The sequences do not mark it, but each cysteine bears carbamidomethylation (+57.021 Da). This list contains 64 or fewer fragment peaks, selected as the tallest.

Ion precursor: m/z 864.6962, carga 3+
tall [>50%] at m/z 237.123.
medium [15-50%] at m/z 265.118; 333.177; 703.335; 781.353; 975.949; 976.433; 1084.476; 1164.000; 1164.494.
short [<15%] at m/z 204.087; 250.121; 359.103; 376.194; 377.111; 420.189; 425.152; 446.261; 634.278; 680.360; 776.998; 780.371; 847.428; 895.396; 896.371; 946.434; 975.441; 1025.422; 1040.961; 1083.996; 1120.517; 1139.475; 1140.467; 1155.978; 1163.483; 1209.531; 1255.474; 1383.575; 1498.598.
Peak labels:
m/z 376.194: y3
m/z 634.278: y5
m/z 781.353: y6
m/z 896.371: y7
m/z 1025.422: y8
m/z 1255.474: y10
m/z 1383.575: y11
m/z 1498.598: y12
m/z 976.433: y16^2
m/z 1040.961: y17^2
m/z 1084.476: y18^2
m/z 1164.494: y19^2
m/z 265.118: b2
m/z 425.152: b3
m/z 1209.531: b10
m/z 1155.978: y19-NH3^2
m/z 237.123: a2
m/z 359.103: internal CSE-H2O
m/z 377.111: internal CSE
Best candidate: TYCSEPEKVDKDN[+0.9840]EDFQ[+0.9840]ESNR (90%)
PTMs: deamidation on N13 and deamidation on Q17
Chemical formula: C106H158N28O46S
Error: +2.4 ppm
Explained intensity: 59%
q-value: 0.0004
Neutral mass: 2591.067 Da

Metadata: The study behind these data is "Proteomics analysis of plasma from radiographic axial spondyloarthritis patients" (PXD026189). The material is from Homo sapiens. Experimental condition: material: depleted plasma; time: baseline; treatment: none (pre-treatment); clinical group: axial spondyloarthritis, non-responder. The protease here was trypsin. The instrument in this experiment was Q Exactive HF.